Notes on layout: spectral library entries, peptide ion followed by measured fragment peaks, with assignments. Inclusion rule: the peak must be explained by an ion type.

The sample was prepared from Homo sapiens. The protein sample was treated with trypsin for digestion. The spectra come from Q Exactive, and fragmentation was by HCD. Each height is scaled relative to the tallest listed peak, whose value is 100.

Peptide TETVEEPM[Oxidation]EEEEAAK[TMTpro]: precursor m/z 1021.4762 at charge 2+
102.055, 10 (immonium E)
173.128, 35 (int TV-28)
183.113, 5 (int TV-18)
201.123, 35 (int TV)
203.103, 29 (a2)
213.087, 36 (b2-18)
229.118, 16 (int VE)
231.097, 84 (b2)
241.082, 14 (int EE-18)
245.095, 45 (int PM[Oxidation])
259.092, 27 (int EE)
277.085, 15 (int M[Oxidation]E)
305.214, 11 (tag ion)
312.155, 12 (int ETV-18)
314.134, 84 (b3-18)
330.165, 14 (int ETV)
332.145, 50 (b3)
340.150, 6 (int VEE-18)
356.127, 13 (int EPM[Oxidation]-18)
358.160, 7 (int VEE)
370.125, 6 (int EEE-18)
374.138, 34 (int EPM[Oxidation])
388.137, 5 (int EEE)
406.127, 8 (int M[Oxidation]EE)
413.203, 26 (b4-18)
431.213, 8 (b4)
451.320, 100 (y1)
459.208, 7 (int ETVE)
503.180, 20 (int EEPM[Oxidation])
522.357, 89 (y2)
542.246, 13 (b5-18)
560.254, 4 (b5)
593.394, 81 (y3)
632.223, 11 (int PM[Oxidation]EEE)
645.332, 12 (y9-64^2)
671.288, 4 (b6-18)
677.330, 12 (y9^2)
704.425, 11 (y4-18)
722.436, 43 (y4)
761.268, 7 (int PM[Oxidation]EEEE)
833.468, 10 (y5-18)
851.479, 36 (y5)
962.513, 7 (y6-18)
980.521, 21 (y6)
1091.554, 11 (y7-18)
1109.564, 20 (y7)
1289.655, 53 (y9-64)
1353.651, 16 (y9)
Match confidence: very high

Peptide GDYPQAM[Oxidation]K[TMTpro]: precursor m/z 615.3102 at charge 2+
101.071, 9 (immonium Q)
136.076, 100 (immonium Y)
173.055, 2 (b2)
297.155, 18 (int PQA)
305.214, 15 (tag ion)
318.109, 3 (b3-18)
336.118, 4 (b3)
389.181, 3 (int YPQ)
415.756, 9 (y5-64^2)
439.244, 2 (y5-17^2)
444.191, 3 (int PQAM[Oxidation])
447.755, 17 (y5^2)
451.320, 54 (y1)
534.357, 36 (y2-64)
598.355, 17 (y2)
605.394, 61 (y3-64)
669.392, 31 (y3)
733.452, 10 (y4-64)
780.424, 5 (y4-17)
797.450, 5 (y4)
830.505, 8 (y5-64)
894.501, 2 (y5)
Match confidence: very high

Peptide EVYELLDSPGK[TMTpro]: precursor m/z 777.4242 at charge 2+
102.055, 8 (a1)
136.076, 100 (immonium Y)
157.097, 2 (int SP-28)
185.092, 1 (int SP)
199.180, 6 (int LL-28)
201.123, 35 (a2)
203.066, 3 (int DS)
211.108, 6 (b2-18)
215.139, 8 (int EL-28)
225.123, 3 (int EL-18)
227.175, 5 (int LL)
229.118, 38 (b2)
235.144, 7 (int VY-28)
243.134, 16 (int EL)
263.139, 6 (int VY)
265.118, 17 (int YE-28)
293.113, 80 (int YE)
298.139, 2 (int LDS-18)
305.214, 9 (tag ion)
316.150, 3 (int LDS)
338.207, 2 (int ELL-18)
342.202, 8 (int LLD)
356.218, 3 (int ELL)
374.171, 20 (b3-18)
388.187, 2 (int YEL-18)
392.181, 18 (b3)
406.197, 20 (int YEL)
429.234, 1 (int LLDS)
451.320, 22 (y1)
471.246, 3 (int ELLD)
493.230, 4 (a4)
503.214, 7 (b4-18)
505.266, 2 (int VYEL)
508.341, 20 (y2)
519.282, 1 (int YELL)
521.224, 17 (b4)
587.385, 1 (y3-18)
605.394, 86 (y3)
606.314, 2 (a5)
616.294, 1 (b5-18)
634.308, 4 (b5)
674.416, 3 (y4-18)
692.426, 40 (y4)
789.442, 5 (y5-18)
807.453, 22 (y5)
902.525, 2 (y6-18)
920.537, 11 (y6)
1033.622, 3 (y7)
Match confidence: very high

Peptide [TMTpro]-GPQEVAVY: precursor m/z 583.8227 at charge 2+
101.071, 2 (immonium Q)
102.055, 18 (immonium E)
136.076, 7 (immonium Y)
143.118, 9 (int VA-28)
171.113, 5 (int VA)
182.081, 9 (y1)
201.123, 2 (int EV-28)
226.118, 4 (int PQ)
229.119, 1 (int EV)
258.108, 2 (int QE)
281.149, 5 (y2)
305.215, 5 (tag ion)
355.161, 2 (int PQE)
362.235, 39 (b1)
459.288, 3 (b2)
559.352, 4 (a3)
587.347, 42 (b3)
688.395, 13 (a4)
699.362, 2 (b4-17)
716.389, 100 (b4)
787.463, 4 (a5)
815.458, 13 (b5)
858.500, 1 (a6)
886.494, 9 (b6)
Match confidence: very high

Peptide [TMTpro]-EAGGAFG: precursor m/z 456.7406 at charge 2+
120.081, 100 (immonium F)
223.108, 9 (y2)
305.214, 4 (tag ion)
406.262, 2 (a1)
434.257, 9 (b1)
505.294, 4 (b2)
562.315, 6 (b3)
591.342, 4 (a4)
619.336, 30 (b4)
662.379, 11 (a5)
690.374, 9 (b5)
Match confidence: high